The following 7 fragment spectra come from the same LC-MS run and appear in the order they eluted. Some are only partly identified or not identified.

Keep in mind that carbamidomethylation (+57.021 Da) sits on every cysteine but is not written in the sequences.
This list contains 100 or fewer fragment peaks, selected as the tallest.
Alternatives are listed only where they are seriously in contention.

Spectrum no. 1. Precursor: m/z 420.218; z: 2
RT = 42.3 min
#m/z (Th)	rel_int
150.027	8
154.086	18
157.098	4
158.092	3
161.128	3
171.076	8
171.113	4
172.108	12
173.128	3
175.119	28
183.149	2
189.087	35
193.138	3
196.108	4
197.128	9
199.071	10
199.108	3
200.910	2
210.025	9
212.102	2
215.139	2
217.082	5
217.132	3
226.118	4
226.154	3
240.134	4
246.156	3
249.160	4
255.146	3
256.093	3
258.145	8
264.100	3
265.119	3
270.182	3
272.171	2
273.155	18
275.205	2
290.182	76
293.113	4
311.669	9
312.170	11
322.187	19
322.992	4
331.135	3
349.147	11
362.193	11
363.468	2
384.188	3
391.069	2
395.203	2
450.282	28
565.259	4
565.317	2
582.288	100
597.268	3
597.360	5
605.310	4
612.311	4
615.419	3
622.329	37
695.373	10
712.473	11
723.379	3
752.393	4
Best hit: SGIYETR[+14.0157]
ID confidence: 0.35
Alternatives: another sequence or form (confidence 0.65)
Labelled peaks: y2 (290.18), y4 (582.29), y5 (695.37), y6 (752.39), b3 (258.15), y1-NH3 (172.11), y2-H2O (272.17), y2-NH3 (273.16), y4-NH3 (565.26), b3-H2O (240.13)

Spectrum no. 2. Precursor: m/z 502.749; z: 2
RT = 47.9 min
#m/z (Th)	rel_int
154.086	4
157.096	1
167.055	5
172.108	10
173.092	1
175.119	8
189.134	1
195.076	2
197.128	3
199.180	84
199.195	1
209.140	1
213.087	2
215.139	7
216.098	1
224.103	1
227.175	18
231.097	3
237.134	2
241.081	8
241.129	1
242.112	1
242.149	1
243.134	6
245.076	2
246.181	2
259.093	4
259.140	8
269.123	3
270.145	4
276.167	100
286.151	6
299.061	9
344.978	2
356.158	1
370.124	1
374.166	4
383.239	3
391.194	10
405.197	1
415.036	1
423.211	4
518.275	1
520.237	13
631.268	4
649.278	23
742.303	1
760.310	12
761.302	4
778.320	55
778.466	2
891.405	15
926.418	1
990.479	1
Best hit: LLEEEDSR[+14.0157]
ID confidence: 0.90
Alternatives: none in contention
Labelled peaks: y1 (189.13), y2 (276.17), y3 (391.19), y4 (520.24), y5 (649.28), y6 (778.32), y7 (891.41), b2 (227.18), y1-NH3 (172.11), y2-NH3 (259.14), y3-NH3 (374.17), y5-H2O (631.27), y6-H2O (760.31), a2 (199.18), internal LE-CO (215.14), internal EE-CO (231.10), internal EE-H2O (241.08), internal LE (243.13), internal ED (245.08), internal EE (259.09)

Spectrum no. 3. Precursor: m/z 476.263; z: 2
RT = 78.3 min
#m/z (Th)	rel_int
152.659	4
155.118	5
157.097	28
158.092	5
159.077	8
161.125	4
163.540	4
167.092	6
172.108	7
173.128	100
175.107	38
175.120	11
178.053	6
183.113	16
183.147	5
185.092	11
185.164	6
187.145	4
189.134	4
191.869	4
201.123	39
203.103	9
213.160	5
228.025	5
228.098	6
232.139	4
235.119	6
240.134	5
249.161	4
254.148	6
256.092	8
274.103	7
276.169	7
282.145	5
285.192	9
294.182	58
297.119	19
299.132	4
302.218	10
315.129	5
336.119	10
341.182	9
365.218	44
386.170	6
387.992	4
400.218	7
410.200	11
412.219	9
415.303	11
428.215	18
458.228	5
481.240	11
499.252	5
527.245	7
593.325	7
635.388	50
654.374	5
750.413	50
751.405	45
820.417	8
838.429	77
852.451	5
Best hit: ISGTS[+27.9949]IAFK
ID confidence: 0.75
Alternatives: another sequence or form (confidence 0.25)
Labelled peaks: y2 (294.18), y3 (365.22), y5 (593.33), y7 (751.41), y8 (838.43), b2 (201.12), y2-H2O (276.17), y8-H2O (820.42), b2-H2O (183.11), b3-H2O (240.13), b4-H2O (341.18), a2 (173.13), internal GT (159.08), internal GTS[+27.9949]-H2O (256.09), internal GTS[+27.9949] (274.10)

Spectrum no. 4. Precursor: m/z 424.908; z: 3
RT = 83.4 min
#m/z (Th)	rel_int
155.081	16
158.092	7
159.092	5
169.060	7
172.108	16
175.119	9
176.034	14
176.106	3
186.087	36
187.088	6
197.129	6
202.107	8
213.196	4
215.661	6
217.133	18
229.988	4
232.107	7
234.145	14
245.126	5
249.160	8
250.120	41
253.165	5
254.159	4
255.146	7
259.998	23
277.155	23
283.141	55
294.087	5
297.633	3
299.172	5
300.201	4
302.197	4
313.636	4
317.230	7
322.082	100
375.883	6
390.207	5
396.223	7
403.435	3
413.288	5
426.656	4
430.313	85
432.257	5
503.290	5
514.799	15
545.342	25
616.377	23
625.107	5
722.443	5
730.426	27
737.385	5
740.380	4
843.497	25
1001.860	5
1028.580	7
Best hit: FPGQLNADLR[+14.0157]K
ID confidence: 0.90
Alternatives: none in contention
Labelled peaks: y2 (317.23), y3 (430.31), y3++ (215.66), y4 (545.34), y5 (616.38), y6 (730.43), y7 (843.50), y9 (1028.58), y9++ (514.80), y10+++ (375.88), b2 (245.13), y2-NH3 (300.20), y3-NH3 (413.29), a2 (217.13), internal PGQ (283.14), internal GQL (299.17), internal PGQL (396.22)

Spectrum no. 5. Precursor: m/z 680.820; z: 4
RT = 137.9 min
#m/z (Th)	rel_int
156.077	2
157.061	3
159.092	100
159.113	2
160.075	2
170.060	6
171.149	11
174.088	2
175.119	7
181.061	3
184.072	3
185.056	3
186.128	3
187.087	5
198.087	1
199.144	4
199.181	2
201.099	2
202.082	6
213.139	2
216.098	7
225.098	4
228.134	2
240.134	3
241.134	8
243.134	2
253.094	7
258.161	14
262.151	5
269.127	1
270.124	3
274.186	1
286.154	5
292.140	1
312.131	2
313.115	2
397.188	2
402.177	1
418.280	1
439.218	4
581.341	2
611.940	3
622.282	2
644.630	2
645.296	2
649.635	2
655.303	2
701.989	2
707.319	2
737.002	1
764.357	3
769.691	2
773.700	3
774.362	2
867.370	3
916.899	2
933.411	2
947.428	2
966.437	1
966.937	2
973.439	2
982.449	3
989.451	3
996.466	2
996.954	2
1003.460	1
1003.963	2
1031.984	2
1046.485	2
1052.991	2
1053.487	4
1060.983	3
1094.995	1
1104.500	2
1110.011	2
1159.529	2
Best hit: ASLTEAAAHPHSPEM[+15.9949]KDQGGAGEGLSR
ID confidence: 0.60
Alternatives: another sequence or form (confidence 0.40)
Labelled peaks: y1 (175.12), y2 (262.15), y11 (1046.49), y15++ (774.36), y19++ (1003.46), y22++ (1110.01), y19++ M+1 (1003.96)

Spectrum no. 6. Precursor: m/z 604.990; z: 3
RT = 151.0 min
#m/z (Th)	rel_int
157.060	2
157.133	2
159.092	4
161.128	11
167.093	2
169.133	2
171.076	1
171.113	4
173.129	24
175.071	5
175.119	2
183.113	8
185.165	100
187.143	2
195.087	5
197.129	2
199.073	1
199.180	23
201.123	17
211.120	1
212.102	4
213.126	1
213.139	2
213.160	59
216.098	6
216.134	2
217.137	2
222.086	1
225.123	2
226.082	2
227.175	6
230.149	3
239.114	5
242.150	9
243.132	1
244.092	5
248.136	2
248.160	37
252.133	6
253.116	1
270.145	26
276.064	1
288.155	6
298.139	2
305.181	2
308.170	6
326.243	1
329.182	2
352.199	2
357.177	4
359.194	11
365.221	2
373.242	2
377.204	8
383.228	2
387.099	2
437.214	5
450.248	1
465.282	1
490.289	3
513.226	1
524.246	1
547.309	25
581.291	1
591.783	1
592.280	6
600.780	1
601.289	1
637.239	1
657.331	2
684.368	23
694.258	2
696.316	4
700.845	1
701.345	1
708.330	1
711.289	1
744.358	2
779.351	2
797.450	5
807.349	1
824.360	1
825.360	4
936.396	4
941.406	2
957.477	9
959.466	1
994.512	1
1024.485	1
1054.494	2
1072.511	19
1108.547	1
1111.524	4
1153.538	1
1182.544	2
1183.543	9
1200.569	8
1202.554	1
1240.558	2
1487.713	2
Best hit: no confident match

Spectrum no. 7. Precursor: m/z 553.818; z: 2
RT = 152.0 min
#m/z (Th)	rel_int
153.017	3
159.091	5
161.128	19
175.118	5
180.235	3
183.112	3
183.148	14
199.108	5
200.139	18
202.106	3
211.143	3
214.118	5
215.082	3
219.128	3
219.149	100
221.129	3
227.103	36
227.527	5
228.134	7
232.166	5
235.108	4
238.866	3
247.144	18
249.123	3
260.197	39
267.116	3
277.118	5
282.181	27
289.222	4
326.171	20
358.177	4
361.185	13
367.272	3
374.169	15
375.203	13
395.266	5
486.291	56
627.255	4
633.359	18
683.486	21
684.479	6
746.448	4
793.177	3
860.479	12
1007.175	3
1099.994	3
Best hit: no reliable match

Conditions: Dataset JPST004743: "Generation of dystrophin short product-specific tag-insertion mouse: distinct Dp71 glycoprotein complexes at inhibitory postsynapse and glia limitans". Sample from Mus musculus. Anti-HA immunoprecipitation of Dp71 complexes from adult mouse brain tissue; LC-MS/MS on a Q Exactive. The protease here was trypsin. Mass spectrometer Q Exactive, fragmentation HCD.